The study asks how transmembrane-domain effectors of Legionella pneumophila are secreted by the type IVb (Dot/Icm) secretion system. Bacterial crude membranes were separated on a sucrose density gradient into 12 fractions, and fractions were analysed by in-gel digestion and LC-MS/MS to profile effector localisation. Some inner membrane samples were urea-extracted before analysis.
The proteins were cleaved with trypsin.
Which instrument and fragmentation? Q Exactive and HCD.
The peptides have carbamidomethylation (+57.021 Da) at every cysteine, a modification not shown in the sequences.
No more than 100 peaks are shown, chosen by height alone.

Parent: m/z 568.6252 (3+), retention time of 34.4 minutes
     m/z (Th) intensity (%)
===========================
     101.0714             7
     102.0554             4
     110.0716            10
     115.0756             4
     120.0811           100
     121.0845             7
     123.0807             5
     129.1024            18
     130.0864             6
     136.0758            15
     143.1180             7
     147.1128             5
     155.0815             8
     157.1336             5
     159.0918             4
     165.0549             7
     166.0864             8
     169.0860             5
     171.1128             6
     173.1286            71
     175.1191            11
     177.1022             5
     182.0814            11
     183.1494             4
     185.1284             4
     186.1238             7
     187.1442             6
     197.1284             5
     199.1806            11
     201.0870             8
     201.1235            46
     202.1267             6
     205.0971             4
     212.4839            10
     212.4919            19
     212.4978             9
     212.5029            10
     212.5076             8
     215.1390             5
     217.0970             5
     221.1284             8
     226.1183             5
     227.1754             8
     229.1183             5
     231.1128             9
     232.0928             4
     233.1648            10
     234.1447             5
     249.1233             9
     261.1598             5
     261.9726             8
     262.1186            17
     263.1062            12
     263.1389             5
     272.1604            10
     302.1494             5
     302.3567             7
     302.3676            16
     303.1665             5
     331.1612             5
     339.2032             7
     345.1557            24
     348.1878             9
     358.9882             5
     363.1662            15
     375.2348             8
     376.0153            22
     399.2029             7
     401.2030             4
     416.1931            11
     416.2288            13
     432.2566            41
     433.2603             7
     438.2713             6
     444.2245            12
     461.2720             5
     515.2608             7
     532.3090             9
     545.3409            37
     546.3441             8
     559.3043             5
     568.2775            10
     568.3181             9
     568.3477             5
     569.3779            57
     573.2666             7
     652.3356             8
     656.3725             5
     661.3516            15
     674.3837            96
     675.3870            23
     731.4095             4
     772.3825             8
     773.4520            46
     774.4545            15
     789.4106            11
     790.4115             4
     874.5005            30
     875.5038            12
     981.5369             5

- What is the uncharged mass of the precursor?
  Subtract 1.00728 from the m/z and multiply the result by 3: 1702.854 Da.

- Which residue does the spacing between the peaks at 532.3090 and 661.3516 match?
  They sit 129.0426 apart, and that matches glutamate (E) (residue mass 129.0426).

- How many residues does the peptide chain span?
  16 residues.

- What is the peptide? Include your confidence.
  SIAEPGFNVQEALNSK
How sure: confident

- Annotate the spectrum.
  101.07 = immonium Q, 102.06 = immonium E, 120.08 = immonium F, 121.08 = immonium F M+1, 129.10 = y1-H2O, 130.09 = y1-NH3, 147.11 = y1, 166.09 = y3-NH3 2+, 173.13 = a2, 201.12 = b2, 202.13 = b2 M+1, 234.14 = y2, 272.16 = b3, 302.15 = PGF internal, 331.16 = y3-NH3, 348.19 = y3, 401.20 = b4, 416.19 = PGFN internal, 461.27 = y4, 515.26 = PGFNV internal, 532.31 = y5, 652.34 = y12 2+, 661.35 = y6, 772.38 = y7-NH3, 789.41 = y7, 790.41 = y7 M+1

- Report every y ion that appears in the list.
  y1, y2, y3, y4, y5, y6, y7 and y12.

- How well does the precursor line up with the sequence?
  Expected m/z 568.6248; deviation +0.7 ppm.